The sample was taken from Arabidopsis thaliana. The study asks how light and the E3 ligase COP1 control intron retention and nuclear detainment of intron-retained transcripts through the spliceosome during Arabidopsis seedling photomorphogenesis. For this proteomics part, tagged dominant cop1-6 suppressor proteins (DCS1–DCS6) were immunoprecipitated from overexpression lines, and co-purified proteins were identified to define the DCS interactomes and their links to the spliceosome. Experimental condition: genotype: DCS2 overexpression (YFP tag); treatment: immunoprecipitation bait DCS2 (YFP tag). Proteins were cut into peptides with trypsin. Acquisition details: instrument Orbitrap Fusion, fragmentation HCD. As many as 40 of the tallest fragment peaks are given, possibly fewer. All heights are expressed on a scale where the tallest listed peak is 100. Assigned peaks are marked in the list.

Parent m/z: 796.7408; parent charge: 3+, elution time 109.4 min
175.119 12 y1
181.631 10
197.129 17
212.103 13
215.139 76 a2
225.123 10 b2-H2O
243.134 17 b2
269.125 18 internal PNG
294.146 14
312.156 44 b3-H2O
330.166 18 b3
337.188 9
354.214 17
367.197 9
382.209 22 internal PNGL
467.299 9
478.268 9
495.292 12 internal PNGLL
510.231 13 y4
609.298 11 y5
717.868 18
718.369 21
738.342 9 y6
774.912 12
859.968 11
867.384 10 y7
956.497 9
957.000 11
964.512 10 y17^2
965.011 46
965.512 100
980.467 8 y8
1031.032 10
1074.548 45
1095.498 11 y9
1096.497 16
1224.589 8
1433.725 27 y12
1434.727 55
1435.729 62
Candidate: EISMPNGLLPLKDIEEVGYDR (prob. 99%)
Modified residues: none
Calculated monoisotopic mass: 2387.2043 Da
Precursor mass error: -1.5 ppm
Neutral mass: 2387.201 Da